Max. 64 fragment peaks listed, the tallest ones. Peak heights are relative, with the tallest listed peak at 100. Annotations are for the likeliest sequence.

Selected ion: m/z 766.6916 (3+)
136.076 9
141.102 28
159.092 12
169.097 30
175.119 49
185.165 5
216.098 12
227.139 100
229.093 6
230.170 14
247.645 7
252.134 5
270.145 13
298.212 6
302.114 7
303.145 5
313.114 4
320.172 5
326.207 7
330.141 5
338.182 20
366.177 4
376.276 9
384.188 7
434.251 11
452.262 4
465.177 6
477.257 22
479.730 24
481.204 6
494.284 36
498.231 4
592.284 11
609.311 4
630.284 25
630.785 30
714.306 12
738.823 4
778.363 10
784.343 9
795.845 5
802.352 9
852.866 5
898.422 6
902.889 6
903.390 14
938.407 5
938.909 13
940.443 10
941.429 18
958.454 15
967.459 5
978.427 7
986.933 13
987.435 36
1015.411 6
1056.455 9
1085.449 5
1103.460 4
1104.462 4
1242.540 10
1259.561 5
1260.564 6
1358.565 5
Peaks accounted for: 175.119 (y1); 494.284 (y3); 247.645 (y3++); 609.311 (y4); 958.454 (y6); 479.730 (y6++); 1259.561 (y8); 630.284 (y8++); 902.889 (y13++); 938.407 (y14++); 986.933 (y15++); 227.139 (b2); 326.207 (b3); 477.257 (y3-NH3); 592.284 (y4-NH3); 778.363 (y5-NH3); 940.443 (y6-H2O); 941.429 (y6-NH3); 1056.455 (y7-NH3); 1242.540 (y8-NH3); 978.427 (y15-NH3++); 298.212 (a3); 141.102 (int. PA-CO); 169.097 (int. PA); 216.098 (int. TN); 229.093 (int. NN); 252.134 (int. PAT-H2O); 270.145 (int. PAT); 302.114 (int. DW); 320.172 (int. YR); 330.141 (int. TNN); 384.188 (int. PATN); 465.177 (int. WDY); 498.231 (int. PATNN); 136.076 (imm Y); 159.092 (imm W); 630.785 (y8++ iso1); 903.390 (y13++ iso1); 1260.564 (y8 iso1)
Call: (ac)-ALVPATNNTDWDYWDYRR (confidence 99%)
Monoisotopic mass: 2297.0501 Da
Explained intensity: 74%
Cleavages seen: 9 of 17
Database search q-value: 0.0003
From protein: CG7409 (Dmel\CG7409, Q9VSA9)
Species: Drosophila melanogaster
Measured neutral mass: 2297.053 Da
Order taken from the database: A1-L2, T6-D10, W11-D12, Y13-W14, Y16-R17

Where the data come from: The sample was obtained from Drosophila melanogaster. Sample conditions: run type: fraction series; strain: w1118; material: thorax (skeletal muscle), male; mixed conditions: age 1 week and 8 weeks; fraction: 13. Digestion was done with trypsin. Spectra from Orbitrap Fusion, fragmentation method HCD.